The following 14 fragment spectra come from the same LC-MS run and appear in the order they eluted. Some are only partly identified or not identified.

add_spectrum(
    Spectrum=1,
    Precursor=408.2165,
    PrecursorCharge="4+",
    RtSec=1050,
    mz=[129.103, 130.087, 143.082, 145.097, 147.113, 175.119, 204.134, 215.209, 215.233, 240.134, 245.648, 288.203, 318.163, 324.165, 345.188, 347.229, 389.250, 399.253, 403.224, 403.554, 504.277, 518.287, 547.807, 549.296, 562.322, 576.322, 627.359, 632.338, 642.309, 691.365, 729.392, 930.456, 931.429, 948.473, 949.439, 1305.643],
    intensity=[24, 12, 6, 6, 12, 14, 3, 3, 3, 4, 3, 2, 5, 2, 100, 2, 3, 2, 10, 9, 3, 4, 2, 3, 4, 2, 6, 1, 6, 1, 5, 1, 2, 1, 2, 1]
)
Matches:
* KEEKEEKPQDTIR (confidence 0.90)
Protein: Protein BEX1 (Bex1, Q9R224)
Annotation: 175.12 = y1; 729.39 = y6; 240.13 = b2-H2O; 504.28 = y4; 389.25 = y3; 288.20 = y2; 632.34 = y5

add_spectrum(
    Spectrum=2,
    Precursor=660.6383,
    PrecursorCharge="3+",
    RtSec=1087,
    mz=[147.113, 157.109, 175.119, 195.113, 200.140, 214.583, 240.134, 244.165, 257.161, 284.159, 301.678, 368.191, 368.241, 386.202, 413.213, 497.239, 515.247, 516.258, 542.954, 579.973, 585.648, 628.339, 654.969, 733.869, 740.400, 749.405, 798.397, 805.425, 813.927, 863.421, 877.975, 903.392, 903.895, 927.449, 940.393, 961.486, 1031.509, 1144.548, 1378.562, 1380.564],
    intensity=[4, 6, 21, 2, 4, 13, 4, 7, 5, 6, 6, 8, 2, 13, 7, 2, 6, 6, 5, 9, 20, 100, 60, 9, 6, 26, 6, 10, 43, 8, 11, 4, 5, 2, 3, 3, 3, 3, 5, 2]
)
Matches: unknown

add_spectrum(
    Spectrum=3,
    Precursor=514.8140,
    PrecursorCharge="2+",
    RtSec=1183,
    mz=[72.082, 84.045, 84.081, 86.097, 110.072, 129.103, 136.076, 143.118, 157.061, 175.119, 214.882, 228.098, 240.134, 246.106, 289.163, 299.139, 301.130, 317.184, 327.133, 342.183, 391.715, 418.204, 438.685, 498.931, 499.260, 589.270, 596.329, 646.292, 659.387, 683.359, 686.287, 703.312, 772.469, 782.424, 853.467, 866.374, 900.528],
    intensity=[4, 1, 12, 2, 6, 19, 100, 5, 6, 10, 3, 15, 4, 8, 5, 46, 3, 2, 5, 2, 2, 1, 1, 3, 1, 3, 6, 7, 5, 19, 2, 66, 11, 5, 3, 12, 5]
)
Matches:
* KQVQKLER (confidence 0.70)
* anything else (confidence 0.30)
Annotation: 84.08 = imm K-NH3; 772.47 = y6; 175.12 = y1; 900.53 = y7; 72.08 = imm V; 240.13 = b2-NH3; 86.10 = imm L/I; 84.05 = imm E-H2O

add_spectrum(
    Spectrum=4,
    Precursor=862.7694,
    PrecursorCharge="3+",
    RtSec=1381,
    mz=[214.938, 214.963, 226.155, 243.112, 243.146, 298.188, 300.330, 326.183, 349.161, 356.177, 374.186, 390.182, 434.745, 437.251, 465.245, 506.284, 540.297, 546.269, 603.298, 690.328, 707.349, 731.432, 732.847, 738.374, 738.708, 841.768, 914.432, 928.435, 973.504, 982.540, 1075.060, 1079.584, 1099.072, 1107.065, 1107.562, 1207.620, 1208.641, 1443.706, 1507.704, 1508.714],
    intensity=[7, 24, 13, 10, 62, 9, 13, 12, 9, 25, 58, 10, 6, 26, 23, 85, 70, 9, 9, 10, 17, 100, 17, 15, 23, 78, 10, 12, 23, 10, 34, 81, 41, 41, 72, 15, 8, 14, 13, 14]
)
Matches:
* GGKMPGGPKPGGGPGM[+15.9949]GAPGGHPKPPHR (confidence 0.85)
* anything else (confidence 0.15)
Protein: Splicing factor, proline- and glutamine-rich (Sfpq, Q8VIJ6)
Annotation: 731.43 = y6; 506.28 = y4; 1079.58 = y10; 1107.56 = y24²⁺ isotope; 540.30 = y10²⁺; 243.15 = b3; 374.19 = b4; 1107.07 = y24²⁺; 1075.06 = y24-CH4SO²⁺; 437.25 = internal PGGPK; 356.18 = b4-H2O; 1207.62 = y12; 1508.71 = b18 isotope; 226.16 = internal PK; 1507.70 = b18; 928.44 = b22²⁺; 982.54 = y9; 690.33 = b16²⁺; 349.16 = internal PGGH; 434.75 = y7²⁺

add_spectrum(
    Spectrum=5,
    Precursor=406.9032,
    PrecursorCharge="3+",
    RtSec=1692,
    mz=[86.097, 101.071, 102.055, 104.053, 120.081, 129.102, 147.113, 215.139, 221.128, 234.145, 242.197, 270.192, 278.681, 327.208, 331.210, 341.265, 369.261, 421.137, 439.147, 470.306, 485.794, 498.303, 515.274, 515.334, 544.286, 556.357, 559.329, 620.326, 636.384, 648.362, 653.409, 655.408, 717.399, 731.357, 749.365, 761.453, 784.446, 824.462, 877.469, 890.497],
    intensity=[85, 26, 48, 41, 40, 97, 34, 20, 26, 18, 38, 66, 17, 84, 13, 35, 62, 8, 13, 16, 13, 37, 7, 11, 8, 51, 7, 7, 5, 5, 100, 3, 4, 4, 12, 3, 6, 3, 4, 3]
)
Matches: none found
Seems to contain ions of: RIVEQDTMPPKGVR [z=4] - 270.19 = b2; 331.21 = y3; 369.26 = b3; 498.30 = b4; 556.36 = y5; 653.41 = y6; 784.45 = y7

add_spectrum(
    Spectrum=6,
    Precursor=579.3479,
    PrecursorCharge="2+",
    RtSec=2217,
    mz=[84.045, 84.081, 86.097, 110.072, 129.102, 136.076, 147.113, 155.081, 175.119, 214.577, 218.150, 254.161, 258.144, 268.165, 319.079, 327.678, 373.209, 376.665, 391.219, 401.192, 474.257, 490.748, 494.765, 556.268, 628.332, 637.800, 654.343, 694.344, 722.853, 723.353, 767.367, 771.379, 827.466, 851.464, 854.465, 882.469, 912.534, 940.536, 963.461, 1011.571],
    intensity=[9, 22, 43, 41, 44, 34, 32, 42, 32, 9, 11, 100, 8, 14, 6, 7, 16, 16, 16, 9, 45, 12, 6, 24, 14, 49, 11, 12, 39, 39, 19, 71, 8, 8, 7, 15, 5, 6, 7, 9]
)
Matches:
* ISKLEQQLAK (confidence 0.30)
* VLREEISLAK (confidence 0.15)
* anything else (confidence 0.55)
Annotation, taking the likeliest candidate: 129.10 = y1-H2O; 86.10 = imm L/I; 147.11 = y1; 84.08 = imm K-NH3; 218.15 = y2; 1011.57 = b9; 84.05 = imm E-H2O; 827.47 = b7; 940.54 = b8

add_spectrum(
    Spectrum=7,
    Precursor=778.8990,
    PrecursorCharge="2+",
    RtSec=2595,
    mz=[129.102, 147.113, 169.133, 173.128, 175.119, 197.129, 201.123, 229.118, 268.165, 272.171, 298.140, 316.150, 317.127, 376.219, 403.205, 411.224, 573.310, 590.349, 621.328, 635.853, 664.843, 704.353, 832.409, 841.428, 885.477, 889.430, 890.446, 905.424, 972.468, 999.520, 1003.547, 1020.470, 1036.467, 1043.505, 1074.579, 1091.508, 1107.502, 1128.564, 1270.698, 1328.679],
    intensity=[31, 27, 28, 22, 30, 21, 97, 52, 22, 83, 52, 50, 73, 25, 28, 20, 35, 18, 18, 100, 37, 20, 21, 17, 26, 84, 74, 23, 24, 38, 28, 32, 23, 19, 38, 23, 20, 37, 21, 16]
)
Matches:
* DLSLENGTHTLTQK (confidence 0.99)
Protein: DNA (cytosine-5)-methyltransferase 1 (Dnmt1, P13864)
Annotation: 201.12 = a2; 229.12 = b2; 298.14 = b3-H2O; 316.15 = b3; 999.52 = y9; 664.84 = y12²⁺; 1128.56 = y10; 129.10 = y1-H2O; 147.11 = y1; 885.48 = y8; 376.22 = y3; 411.22 = b4-H2O; 590.35 = y5; 621.33 = y11²⁺; 1328.68 = y12
Probable co-eluting peptide: MGQM[+15.9949]AMGGAMGINNR [z=2] - 175.12 = y1; 317.13 = b3; 403.21 = y3; 573.31 = y5; 704.35 = y6; 832.41 = y8; 889.43 = y9; 1020.47 = y10; 1091.51 = y11

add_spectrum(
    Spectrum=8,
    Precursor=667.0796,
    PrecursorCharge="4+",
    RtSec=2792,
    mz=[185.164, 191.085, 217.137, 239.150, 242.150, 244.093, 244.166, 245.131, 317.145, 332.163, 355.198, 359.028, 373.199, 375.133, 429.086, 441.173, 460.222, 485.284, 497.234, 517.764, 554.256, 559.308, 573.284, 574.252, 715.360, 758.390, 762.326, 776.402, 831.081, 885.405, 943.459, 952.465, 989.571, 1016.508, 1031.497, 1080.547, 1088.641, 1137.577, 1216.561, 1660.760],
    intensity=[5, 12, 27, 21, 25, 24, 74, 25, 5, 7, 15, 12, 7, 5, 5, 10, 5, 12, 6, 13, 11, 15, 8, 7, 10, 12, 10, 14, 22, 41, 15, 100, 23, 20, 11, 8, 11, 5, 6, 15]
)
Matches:
* SSSMLQKPTAYVRPMDGQESVEPK (confidence 0.90)
Protein: AF4/FMR2 family member 4 (Aff4, Q9ESC8)
Annotation: 952.47 = y17²⁺; 244.17 = y2; 217.14 = internal ML-CO; 245.13 = internal ML; 242.15 = internal LQ; 244.09 = b3-H2O; 831.08 = y22³⁺; 1016.51 = y18²⁺; 559.31 = y5; 943.46 = b9-NH3; 355.20 = y3-H2O; 758.39 = y20³⁺; 1080.55 = y19²⁺; 332.16 = internal SML; 1216.56 = y11; 460.22 = internal SMLQ; 375.13 = b4-H2O

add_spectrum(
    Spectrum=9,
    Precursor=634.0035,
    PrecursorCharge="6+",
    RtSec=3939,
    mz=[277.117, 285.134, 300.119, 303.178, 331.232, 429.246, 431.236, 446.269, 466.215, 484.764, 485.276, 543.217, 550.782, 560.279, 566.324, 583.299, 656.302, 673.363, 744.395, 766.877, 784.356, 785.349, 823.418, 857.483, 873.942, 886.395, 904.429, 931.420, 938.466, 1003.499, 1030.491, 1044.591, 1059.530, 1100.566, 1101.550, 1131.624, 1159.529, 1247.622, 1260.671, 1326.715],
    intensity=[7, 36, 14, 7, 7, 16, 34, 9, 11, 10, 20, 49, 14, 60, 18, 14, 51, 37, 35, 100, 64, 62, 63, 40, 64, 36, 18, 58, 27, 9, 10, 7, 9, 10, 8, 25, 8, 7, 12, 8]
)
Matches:
* IKDMLNIPSSASHSLHPVLLPSDVFDQPQSVGNKK (confidence 0.60)
* anything else (confidence 0.40)
Annotation: 823.42 = y15²⁺; 857.48 = y8; 429.25 = y8²⁺; 550.78 = y10²⁺; 484.76 = y9-NH3²⁺; 1100.57 = y10; 446.27 = y4; 1247.62 = y11
Probable co-eluting peptide: HFEELETIMDREKEALEQQR [z=4] - 285.13 = b2; 303.18 = y2; 431.24 = y3; 543.22 = b4; 560.28 = y4; 656.30 = b5; 673.36 = y5; 744.40 = y6; 785.35 = b6; 886.40 = b7

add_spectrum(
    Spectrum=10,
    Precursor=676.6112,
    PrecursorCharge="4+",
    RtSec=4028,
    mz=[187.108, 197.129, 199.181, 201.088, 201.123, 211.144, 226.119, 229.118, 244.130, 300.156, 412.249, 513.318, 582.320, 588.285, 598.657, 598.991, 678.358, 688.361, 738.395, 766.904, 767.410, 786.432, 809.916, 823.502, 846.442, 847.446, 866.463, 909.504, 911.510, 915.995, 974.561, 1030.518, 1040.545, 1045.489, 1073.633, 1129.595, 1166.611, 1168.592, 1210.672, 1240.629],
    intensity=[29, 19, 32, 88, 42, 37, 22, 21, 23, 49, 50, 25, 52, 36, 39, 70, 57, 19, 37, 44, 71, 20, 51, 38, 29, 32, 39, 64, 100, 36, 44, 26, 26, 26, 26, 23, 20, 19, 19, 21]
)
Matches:
* LDAFLQPVSSLGPSQPQDPAPVRGAR (confidence 0.90)
Protein: DNA mismatch repair protein Mlh1 (Mlh1, Q9JK91)
Annotation: 767.41 = b7-H2O; 582.32 = y11²⁺; 412.25 = y8²⁺; 300.16 = b3; 766.90 = y15²⁺; 201.12 = a2; 866.46 = b8-H2O; 823.50 = y8; 738.40 = y14²⁺; 1040.55 = b10-H2O; 229.12 = b2; 688.36 = b6

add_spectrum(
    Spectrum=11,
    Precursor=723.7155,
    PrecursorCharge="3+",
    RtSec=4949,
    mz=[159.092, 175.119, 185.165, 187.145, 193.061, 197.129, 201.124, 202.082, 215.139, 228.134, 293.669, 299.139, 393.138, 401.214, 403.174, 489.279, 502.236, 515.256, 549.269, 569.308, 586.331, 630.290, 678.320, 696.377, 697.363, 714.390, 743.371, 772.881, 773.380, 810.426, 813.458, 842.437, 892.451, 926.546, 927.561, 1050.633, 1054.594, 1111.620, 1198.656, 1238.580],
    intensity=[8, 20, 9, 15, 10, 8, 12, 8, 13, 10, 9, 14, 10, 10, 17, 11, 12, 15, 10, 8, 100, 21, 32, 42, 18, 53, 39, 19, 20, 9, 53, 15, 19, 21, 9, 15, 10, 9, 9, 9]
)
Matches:
* MNTSPVLVTVMLLFM[+15.9949]LGMR (confidence 0.25)
* MNTSPVLVTVM[+15.9949]LLFMLGMR (confidence 0.25)
* MNTSPVLVTVMLLFMLGM[+15.9949]R (confidence 0.10)
* anything else (confidence 0.40)
Annotation, taking the likeliest candidate: 743.37 = b7; 630.29 = b6; 175.12 = y1; 842.44 = b8

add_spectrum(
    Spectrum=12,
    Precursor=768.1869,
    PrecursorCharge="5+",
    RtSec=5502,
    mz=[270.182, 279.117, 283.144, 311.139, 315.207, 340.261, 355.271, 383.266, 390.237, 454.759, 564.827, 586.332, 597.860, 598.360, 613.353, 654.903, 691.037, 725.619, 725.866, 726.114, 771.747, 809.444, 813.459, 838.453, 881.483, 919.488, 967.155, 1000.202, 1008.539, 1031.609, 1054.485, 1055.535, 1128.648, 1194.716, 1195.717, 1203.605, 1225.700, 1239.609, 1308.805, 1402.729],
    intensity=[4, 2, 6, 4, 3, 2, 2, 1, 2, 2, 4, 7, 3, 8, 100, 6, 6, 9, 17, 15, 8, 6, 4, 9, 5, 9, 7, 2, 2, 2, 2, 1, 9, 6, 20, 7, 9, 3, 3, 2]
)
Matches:
* FMVQTIFAPPNISDMEAVWKEAKPDELMDSKLR (confidence 0.60)
* anything else (confidence 0.40)
Annotation: 967.16 = y25³⁺; 1203.61 = y10; 1239.61 = y21²⁺; 279.12 = b2; 1008.54 = y17²⁺; 1402.73 = y12

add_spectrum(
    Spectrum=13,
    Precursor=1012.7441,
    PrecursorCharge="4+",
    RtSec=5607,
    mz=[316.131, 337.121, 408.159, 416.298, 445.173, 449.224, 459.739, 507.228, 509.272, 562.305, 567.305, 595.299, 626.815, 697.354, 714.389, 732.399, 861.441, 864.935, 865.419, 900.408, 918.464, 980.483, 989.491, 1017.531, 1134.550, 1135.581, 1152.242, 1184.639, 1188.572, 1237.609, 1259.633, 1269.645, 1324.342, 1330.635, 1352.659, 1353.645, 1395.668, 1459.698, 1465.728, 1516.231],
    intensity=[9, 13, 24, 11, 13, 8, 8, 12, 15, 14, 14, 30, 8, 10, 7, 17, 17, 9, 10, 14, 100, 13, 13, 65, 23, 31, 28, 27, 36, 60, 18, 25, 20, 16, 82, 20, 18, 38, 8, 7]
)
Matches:
* VTWAHPEFGQVLASCSFDRTAAVWEEIVGESNDKLR (confidence 0.90)
Protein: Nucleoporin SEH1 (Seh1l, Q8R2U0)
Annotation: 918.46 = y8; 1017.53 = y9; 1237.61 = b23²⁺; 1459.70 = b26²⁺; 595.30 = b5; 732.40 = y6; 861.44 = y7; 1330.64 = b24²⁺; 509.27 = y9²⁺; 567.31 = a5; 445.17 = internal WEE; 416.30 = y3; 316.13 = internal WE; 626.82 = b11²⁺; 459.74 = y8²⁺; 714.39 = y6-H2O; 1516.23 = b27²⁺

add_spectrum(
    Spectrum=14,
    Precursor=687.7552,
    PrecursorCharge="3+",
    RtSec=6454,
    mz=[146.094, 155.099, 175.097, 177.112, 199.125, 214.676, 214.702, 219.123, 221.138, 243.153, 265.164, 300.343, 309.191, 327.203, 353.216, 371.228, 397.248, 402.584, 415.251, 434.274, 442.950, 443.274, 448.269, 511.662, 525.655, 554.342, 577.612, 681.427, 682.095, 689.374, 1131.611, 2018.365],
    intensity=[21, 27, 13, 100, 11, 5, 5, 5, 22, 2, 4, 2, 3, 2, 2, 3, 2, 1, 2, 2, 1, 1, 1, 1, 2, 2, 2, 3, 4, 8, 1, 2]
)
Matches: no confident match

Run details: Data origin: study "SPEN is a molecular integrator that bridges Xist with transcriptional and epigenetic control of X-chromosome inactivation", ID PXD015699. Biological source: Mus musculus. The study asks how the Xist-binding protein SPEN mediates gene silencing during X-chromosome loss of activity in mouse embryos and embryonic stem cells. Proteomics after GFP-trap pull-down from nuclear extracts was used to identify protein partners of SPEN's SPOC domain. Protein digestion was performed with trypsin. Instrument: Q Exactive HF-X, HCD.